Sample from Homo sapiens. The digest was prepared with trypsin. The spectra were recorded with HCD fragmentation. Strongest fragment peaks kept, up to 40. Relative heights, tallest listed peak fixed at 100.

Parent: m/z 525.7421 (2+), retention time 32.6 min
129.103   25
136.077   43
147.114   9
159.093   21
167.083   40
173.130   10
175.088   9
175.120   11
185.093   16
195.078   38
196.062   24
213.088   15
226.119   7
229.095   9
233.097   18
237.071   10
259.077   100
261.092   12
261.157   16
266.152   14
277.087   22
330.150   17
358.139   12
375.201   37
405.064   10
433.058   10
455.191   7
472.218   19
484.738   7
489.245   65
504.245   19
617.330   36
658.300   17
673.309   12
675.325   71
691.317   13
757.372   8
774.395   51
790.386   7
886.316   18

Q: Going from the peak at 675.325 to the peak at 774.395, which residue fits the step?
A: A difference of 99.070 is observed; it matches valine (V), residue mass 99.068.

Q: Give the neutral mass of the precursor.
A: Computed: 1049.470 Da. Method: (m/z − 1.00728) × 2.

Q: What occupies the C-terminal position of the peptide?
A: Lysine (K)

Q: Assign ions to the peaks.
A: y1 +K = 147.114, y2 +N = 261.157, y3 +N = 375.201, y4 +N = 489.245, y5 +W = 675.325, y6 +V = 774.395, b2 +EM(+15.99) = 277.087, y1-H2O = 129.103, y4-NH3 = 472.218, y5-NH3 = 658.300, y6-NH3 = 757.372, b2-CH4SO = 213.088, b2-H2O = 259.077, internal NN = 229.095, W immonium = 159.093

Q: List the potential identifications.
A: EM(+15.99)VWNNNK (confident)